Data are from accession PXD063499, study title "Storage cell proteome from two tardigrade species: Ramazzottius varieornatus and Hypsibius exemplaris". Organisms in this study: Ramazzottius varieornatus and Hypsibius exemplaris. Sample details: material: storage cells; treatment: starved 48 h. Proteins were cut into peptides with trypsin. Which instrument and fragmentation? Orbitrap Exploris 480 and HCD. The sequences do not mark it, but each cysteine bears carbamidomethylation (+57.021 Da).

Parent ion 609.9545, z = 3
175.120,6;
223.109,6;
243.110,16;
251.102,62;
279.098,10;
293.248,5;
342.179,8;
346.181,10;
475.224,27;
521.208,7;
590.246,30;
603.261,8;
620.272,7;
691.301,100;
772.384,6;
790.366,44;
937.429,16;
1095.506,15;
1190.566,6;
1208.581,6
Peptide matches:
#1 DYNGAVIGTFVTDENGR | confident, 99%
Calculated mass: 1826.8435 Da
Error: -1.0 ppm
Backbone bonds with an ion: 11 of 16
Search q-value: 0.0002
Source protein: Uncharacterized protein (RvY_04937-1, A0A1D1UZ24)
Position in protein: 506-522
What each peak is: y1 at 175.120, internal-NGA at 243.110, a2 at 251.102, b2 at 279.098, internal-NGAV at 342.179, y3 at 346.181, y4 at 475.224, b5 at 521.208, y5 at 590.246, b6 at 620.272, y6 at 691.301, b8 at 790.366, y8 at 937.429, y10 at 1095.506, y11-H2O at 1190.566, y11 at 1208.581